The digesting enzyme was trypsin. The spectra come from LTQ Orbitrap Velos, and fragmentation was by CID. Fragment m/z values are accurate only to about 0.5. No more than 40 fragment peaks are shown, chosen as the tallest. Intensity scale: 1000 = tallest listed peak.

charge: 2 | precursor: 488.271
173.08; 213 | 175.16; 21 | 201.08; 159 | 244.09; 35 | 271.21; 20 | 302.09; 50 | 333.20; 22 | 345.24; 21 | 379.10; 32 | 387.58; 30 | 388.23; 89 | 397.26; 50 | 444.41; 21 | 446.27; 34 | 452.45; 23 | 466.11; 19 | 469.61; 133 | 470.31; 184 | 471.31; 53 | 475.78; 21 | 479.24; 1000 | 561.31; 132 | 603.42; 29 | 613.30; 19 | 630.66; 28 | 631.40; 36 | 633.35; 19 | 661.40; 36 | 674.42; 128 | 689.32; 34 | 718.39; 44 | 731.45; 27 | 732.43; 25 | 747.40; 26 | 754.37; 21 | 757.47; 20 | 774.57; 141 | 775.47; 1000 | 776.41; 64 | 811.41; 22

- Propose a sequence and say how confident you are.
  SITIDTTPK 99%

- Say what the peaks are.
  y2 244.09; y3 345.24; y4 446.27; y5 561.31; y6 674.42; y7 775.47; y7 2+ 388.23; b2 201.08; b3 302.09; b6 631.40; b7 732.43; y7-H2O 757.47; b4-H2O 397.26; b6-H2O 613.30; b8-H2O 811.41; a2 173.08; a6 603.42; p-H2O 2+ 479.24; y7 13C 776.41

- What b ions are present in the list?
  b2, b3, b6 and b7.